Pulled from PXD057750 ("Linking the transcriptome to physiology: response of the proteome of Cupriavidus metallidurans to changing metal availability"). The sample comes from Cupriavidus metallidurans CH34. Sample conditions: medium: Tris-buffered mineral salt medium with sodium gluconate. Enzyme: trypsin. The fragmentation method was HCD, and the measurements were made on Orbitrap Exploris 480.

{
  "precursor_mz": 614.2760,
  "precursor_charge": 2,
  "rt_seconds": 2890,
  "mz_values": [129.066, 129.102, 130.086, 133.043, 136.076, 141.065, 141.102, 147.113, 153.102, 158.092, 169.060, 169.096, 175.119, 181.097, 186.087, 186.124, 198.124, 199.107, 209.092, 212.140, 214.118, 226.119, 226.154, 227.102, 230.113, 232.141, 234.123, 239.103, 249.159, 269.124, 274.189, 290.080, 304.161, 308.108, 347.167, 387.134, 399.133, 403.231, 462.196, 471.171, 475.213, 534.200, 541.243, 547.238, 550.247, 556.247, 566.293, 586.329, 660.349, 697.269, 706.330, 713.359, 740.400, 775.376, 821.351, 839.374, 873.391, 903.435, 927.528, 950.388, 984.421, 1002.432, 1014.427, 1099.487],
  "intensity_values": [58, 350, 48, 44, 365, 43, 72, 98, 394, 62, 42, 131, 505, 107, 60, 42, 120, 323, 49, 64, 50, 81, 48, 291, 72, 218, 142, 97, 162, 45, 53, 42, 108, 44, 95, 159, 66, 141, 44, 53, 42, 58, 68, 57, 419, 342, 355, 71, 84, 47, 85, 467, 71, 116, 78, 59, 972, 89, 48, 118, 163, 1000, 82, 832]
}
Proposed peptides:
- [Carbamidomethyl]-APEC[Carbamidomethyl]FYVER - very likely, 85%
Mods: carbamidomethylation on the N-terminus and carbamidomethylation on C4
Elemental formula: C54H78N14O17S
Monoisotopic mass: 1226.5390 Da
Matched intensity: 64%
Bond coverage: 8 of 8
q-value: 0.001
Organism: Cupriavidus metallidurans
Stretches of unproven order: none
What each peak is: 1002.432 (y7); 873.391 (y6); 1099.487 (y8); 175.119 (y1); 713.359 (y5); 550.247 (y8++); 136.076 (imm(Y)); 566.293 (y4); 199.107 (int. PE-CO); 227.102 (int. PE); 984.421 (y7-H2O); 387.134 (int. PEC[Carbamidomethyl]); 403.231 (y3); 198.124 (a2); 304.161 (y2); 226.119 (b2); 541.243 (y8-H2O++); 158.092 (y1-NH3); 534.200 (int. PEC[Carbamidomethyl]F); 129.066 (b1); 471.171 (int. C[Carbamidomethyl]FY); 209.092 (int. PE-H2O); 697.269 (int. PEC[Carbamidomethyl]FY); 308.108 (int. C[Carbamidomethyl]F); 133.043 (imm(C(cam))); 290.080 (int. EC[Carbamidomethyl])